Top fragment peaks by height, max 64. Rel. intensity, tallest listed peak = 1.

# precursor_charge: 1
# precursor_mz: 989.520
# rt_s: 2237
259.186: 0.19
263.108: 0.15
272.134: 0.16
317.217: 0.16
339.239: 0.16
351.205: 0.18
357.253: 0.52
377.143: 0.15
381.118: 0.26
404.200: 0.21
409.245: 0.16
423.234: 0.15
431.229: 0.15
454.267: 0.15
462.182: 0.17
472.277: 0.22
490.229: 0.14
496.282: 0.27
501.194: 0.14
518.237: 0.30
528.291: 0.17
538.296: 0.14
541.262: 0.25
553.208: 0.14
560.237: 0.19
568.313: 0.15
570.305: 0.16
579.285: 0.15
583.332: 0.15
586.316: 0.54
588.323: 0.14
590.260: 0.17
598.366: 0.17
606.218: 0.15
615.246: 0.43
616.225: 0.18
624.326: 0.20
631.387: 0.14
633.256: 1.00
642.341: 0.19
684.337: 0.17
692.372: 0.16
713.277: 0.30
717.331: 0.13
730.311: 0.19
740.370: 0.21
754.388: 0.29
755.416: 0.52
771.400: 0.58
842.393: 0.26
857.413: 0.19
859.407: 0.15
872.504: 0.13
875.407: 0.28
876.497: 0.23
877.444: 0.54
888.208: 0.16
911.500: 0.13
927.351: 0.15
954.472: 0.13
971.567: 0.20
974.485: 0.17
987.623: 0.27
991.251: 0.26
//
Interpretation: FAGQNDPLK [99%]
Molecular formula: C44H68N12O14; Bond coverage: 5 of 8; Organism: Homo sapiens; Observed mass: 988.513 Da; Stretches of unproven order: F1-A2, G3-Q4, L8-K9
Peak identities: {"y3-H2O": 339.239, "y3": 357.253, "b4": 404.200, "y4-H2O": 454.267, "y4": 472.277, "b5-NH3": 501.194, "b5": 518.237, "y5-H2O": 568.313, "y5": 586.316, "b6-H2O": 615.246, "b6-NH3": 616.225, "b6": 633.256, "b7-NH3": 713.277, "b7": 730.311, "y7-NH3": 754.388, "y7": 771.400}

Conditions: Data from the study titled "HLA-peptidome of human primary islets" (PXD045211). The sample originates from Homo sapiens. The sample: material: pancreatic islets; clinical group: non-diabetic donor; treatment: none (untreated); extract: HLA class I-bound peptides (W6/32 immunoprecipitation). Protease digestion: not performed. Spectrometer: timsTOF SCP.